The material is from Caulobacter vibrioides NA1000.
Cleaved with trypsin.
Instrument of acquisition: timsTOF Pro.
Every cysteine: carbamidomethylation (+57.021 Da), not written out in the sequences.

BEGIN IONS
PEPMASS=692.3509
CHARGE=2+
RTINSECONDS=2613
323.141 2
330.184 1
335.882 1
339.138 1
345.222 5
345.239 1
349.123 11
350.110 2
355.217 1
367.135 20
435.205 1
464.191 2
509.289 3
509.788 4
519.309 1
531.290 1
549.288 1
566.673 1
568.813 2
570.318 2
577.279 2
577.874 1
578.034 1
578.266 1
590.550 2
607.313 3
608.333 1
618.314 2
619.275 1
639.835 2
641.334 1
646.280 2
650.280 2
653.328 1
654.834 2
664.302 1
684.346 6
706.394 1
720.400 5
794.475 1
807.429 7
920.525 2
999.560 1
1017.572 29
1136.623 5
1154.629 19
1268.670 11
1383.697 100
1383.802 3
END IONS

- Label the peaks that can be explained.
  345.222: y3 +GLR | 607.313: y5 +FD | 720.400: y6 +L | 807.429: y7 +S | 920.525: y8 +L | 1017.572: y9 +P | 509.289: y9++ | 1154.629: y10 +H | 1268.670: y11 +N | 367.135: b3 +DNH | 464.191: b4 +P | 577.279: b5 +L | 664.302: b6 +S | 999.560: y9-H2O | 1136.623: y10-H2O | 568.813: y10-H2O++ | 349.123: b3-H2O | 350.110: b3-NH3 | 339.138: a3 | 1383.697: prec | 509.788: y9++ M+1

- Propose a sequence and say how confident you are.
  DNHPLSLFDGLR (prob. 99%)

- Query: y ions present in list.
  y3, y5, y6, y7, y8, y9, y10 and y11.

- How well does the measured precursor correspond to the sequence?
  By calculation the m/z is 692.3544, which means an error of -5.1 ppm.